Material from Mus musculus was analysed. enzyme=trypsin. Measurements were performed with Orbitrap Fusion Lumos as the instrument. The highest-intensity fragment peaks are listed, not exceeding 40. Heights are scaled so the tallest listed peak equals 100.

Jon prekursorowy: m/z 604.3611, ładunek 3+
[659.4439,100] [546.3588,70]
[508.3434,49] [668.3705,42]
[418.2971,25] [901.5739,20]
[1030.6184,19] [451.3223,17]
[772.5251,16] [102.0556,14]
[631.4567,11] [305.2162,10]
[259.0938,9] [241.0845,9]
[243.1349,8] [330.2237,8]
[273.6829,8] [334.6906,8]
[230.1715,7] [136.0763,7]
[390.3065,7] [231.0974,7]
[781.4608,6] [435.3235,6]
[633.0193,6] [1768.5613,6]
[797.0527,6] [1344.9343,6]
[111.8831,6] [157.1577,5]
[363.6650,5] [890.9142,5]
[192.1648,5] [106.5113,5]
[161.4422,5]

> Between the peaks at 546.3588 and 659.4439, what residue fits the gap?
Difference 113.0851, in line with leucine or isoleucine (L/I) (residue mass 113.0841).

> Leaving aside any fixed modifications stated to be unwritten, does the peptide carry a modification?
Yes, specifically a TMTpro tag on the N-terminus, carbamidomethylation on C8 and a TMTpro tag on K10.

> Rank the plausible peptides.
(tmtpro)-LQLIEELC(cam)GK(tmtpro)
Estimated probability: 99%

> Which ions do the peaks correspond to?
[(451.3223, "y1"), (508.3434, "y2"), (668.3705, "y3"), (334.6906, "y3²⁺"), (781.4608, "y4"), (418.2971, "b1"), (546.3588, "b2"), (659.4439, "b3"), (772.5251, "b4"), (901.5739, "b5"), (1030.6184, "b6"), (390.3065, "a1"), (631.4567, "a3"), (231.0974, "internal EE-CO"), (241.0845, "internal EE-H2O"), (243.1349, "internal IE"), (259.0938, "internal EE"), (102.0556, "imm E"), (305.2162, "whole tag")]

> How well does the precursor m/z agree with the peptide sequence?
Calculation gives m/z 604.3579, hence an error of +5.3 ppm.

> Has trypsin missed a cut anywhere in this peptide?
None.

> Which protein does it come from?
Nesprin-1 (Syne1, Q6ZWR6), residues 1078 to 1087.